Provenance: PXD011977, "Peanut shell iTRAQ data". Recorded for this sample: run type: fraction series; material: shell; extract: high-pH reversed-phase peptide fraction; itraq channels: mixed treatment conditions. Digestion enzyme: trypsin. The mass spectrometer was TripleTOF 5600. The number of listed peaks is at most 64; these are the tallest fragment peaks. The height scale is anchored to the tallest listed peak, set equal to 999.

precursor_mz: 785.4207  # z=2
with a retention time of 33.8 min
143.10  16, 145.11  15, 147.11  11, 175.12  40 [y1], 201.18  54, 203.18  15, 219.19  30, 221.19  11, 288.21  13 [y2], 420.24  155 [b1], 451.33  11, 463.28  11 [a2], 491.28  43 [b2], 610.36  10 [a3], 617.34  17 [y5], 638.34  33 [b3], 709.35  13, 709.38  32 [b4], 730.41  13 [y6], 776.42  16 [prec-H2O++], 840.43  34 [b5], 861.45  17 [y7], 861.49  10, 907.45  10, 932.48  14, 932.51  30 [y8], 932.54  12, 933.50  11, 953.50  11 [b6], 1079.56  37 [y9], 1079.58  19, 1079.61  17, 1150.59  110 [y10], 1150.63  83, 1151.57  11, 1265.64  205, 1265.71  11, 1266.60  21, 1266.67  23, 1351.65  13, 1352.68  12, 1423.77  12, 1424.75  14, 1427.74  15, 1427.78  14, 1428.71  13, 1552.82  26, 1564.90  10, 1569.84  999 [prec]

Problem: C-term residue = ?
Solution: R, arginine.

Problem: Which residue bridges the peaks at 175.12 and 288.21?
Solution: Measured gap 113.09 versus residue mass 113.08: a match to leucine or isoleucine (L/I).

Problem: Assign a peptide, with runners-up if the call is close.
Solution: (itraq8)-DAFAMINNTLR
Conf.: 0.99

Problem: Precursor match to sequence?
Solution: -1.2 ppm, based on a calculated m/z of 785.4217.